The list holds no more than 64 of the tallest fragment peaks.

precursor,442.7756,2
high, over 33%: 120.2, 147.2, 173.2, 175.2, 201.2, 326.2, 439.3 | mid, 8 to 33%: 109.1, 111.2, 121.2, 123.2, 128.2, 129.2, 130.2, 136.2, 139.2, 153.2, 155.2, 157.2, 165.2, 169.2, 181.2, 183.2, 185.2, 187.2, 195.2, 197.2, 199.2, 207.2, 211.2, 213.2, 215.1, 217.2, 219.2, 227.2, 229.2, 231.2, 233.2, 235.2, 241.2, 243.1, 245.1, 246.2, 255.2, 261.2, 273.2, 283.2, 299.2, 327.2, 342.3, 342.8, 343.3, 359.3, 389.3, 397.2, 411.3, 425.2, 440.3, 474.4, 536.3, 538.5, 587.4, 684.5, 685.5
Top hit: VTPLDLVK 85%; alternatively SIPIDLVK 10%
Mass error: -1.4 ppm
Matched intensity: 24%
Bond coverage: 6 of 7
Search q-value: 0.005
Source protein: Phosphate carrier protein, mitochondrial (PiC, A0A7M7R8K0)
Protein positions: 76-83
Taxon: Apis mellifera
Specificity: one end was not made by the enzyme
Assignments for the first candidate: 147.2 [y1], 173.2 [a2], 183.2 [b2-H2O], 201.2 [b2], 246.2 [y2], 342.3 [y3-NH3], 359.3 [y3], 411.3 [b4], 474.4 [y4], 587.4 [y5], 684.5 [y6], 685.5 [y6 iso1]

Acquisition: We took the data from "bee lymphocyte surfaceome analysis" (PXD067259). The analysed material came from Apis mellifera. The sample: material: hemocytes; extract: cell-surface tryptic shaving peptides. The protease used was trypsin. Fragmentation was carried out by HCD, with Orbitrap Exploris 240 as the instrument. Low-resolution MS/MS; allow 0.5 m/z on fragment masses.